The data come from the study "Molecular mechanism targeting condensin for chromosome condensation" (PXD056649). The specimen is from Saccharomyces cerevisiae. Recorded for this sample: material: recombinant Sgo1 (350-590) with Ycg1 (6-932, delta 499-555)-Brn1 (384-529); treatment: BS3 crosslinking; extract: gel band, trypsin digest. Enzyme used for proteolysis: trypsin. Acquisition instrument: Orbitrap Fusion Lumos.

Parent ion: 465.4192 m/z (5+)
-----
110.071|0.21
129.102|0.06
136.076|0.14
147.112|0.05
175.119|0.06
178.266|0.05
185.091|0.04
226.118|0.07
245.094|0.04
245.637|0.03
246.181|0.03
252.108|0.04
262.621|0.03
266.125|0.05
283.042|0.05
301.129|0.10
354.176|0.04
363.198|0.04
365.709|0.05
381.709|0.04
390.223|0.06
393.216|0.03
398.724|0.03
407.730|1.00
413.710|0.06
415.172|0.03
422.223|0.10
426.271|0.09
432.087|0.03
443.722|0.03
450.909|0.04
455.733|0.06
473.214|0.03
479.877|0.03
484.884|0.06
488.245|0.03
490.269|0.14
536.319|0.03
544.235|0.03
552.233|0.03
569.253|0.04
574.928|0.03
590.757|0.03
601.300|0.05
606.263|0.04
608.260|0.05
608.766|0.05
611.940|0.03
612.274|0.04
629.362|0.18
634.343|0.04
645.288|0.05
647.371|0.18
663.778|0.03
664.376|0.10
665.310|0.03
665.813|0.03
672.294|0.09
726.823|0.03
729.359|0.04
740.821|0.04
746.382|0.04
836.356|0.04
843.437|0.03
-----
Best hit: YHNHFHHNQQHPQQPM[+15.9949]VK (firm)
PTMs: oxidation on M16
Molecular formula: C102H143N35O27S
Monoisotopic mass: 2322.0613 Da
Precursor mass error: -0.7 ppm
Explained intensity: 40%
Backbone bonds with an ion: 14 of 17
Neutral mass: 2322.060 Da
Ions assigned: 147.112 y(1) | 246.181 y(2) | 393.216 y(3) | 490.269 y(4) | 245.637 y(4)++ | 746.382 y(6) | 843.437 y(7) | 422.223 y(7)++ | 301.129 b(2) | 415.172 b(3) | 552.233 b(4) | 836.356 b(6) | 544.235 b(8)++ | 608.260 b(9)++ | 672.294 b(10)++ | 740.821 b(11)++ | 569.253 b(13)+++ | 611.940 b(14)+++ | 129.102 y(1)-H2O | 426.271 y(4)-CH4SO | 601.300 y(5)-NH3 | 729.359 y(6)-NH3 | 390.223 y(7)-CH4SO++ | 413.710 y(7)-NH3++ | 663.778 b(10)-NH3++ | 354.176 internal PQQ | 110.071 Imm-H | 136.076 Imm-Y | 608.766 b(9)++ iso1 | 612.274 b(14)+++ iso1